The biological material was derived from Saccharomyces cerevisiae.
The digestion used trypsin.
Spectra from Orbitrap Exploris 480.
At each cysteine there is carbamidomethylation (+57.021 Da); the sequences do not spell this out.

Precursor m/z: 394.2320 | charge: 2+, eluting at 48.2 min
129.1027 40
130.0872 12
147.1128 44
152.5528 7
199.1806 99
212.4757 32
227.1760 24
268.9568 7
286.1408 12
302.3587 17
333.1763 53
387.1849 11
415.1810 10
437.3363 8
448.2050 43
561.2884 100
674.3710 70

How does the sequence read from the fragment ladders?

The precursor at m/z 394.2320, charge 2+, has a neutral mass of 786.449 Da.

y ions in order from the C-terminus, measured from water plus a proton (19.018):
y1 147.1128: +128.0950 = K
y 333.1763: +186.0635 = a gap that fits W, or A + D, or E + G (order open)
y 448.2050: +115.0287 = D
y 561.2884: +113.0834 = L/I
y 674.3710: +113.0826 = L/I
Remainder from the last y ion to MH+: 113.09 = L/I

These steps get as far as LLLD(186.0635 Da)K, leaving the gaps open. Each L may be isoleucine.

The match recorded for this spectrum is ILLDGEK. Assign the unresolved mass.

186.0635 = GE (calculated 186.064)
Calculated mass 786.449 Da; observed 786.449 Da.

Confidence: near certain
Peak assignments: 129.1027 y1-H2O, 130.0872 y1-NH3, 147.1128 y1, 199.1806 a2, 227.1760 b2, 286.1408 internal-LDG, 333.1763 y3, 415.1810 internal-LDGE, 448.2050 y4, 561.2884 y5, 674.3710 y6